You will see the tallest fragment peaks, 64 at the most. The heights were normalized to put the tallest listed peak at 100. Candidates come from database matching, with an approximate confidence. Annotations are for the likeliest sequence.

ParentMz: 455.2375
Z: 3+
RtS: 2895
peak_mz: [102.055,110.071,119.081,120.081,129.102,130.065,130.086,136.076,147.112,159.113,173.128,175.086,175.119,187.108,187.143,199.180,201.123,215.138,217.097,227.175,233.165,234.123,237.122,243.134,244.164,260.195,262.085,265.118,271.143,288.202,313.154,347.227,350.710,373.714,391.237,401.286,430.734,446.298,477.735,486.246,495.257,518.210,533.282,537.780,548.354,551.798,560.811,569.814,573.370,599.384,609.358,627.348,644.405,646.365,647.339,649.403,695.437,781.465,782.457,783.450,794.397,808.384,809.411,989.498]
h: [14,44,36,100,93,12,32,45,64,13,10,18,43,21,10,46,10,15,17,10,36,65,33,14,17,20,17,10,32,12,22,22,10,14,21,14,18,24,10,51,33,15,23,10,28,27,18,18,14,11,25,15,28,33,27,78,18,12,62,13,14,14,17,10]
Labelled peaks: y1 +K (147.11), y2 +L (260.20), y3 +S (347.23), y4 +V (446.30), y5 +Y (609.36), y6(2+) +H (373.71), y7(2+) +N (430.73), y8 +E (989.50), y8(2+) (495.26), y9(2+) +I (551.80), y1-H2O (129.10), y1-NH3 (130.09), y4-NH3(2+) (215.14), y8-H2O(2+) (486.25), a2 (234.12), imm(E) (102.06), imm(H) (110.07), imm(F) (120.08), imm(Y) (136.08)
Matches:
  NFIENHYVSLK (99%)
Theoretical neutral mass: 1362.6932 Da
Precursor error: -1.9 ppm
Bond coverage: 9 of 10
Species: Nasonia vitripennis

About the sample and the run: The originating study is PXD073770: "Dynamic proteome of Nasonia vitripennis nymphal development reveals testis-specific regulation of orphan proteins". This one is from Nasonia vitripennis. Proteomic profiling of heads, legs and testes of Nasonia vitripennis males across four successive pupal stages (white, red-eyed white, bicolor, black nymph), with a focus on testis differentiation. Each tissue and stage was sampled as three independent pools of 64 wasps. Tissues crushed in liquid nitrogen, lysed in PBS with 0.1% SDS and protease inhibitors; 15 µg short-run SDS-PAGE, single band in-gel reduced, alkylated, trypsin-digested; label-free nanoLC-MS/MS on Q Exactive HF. Digestion enzyme: trypsin. The spectra were recorded on Q Exactive HF.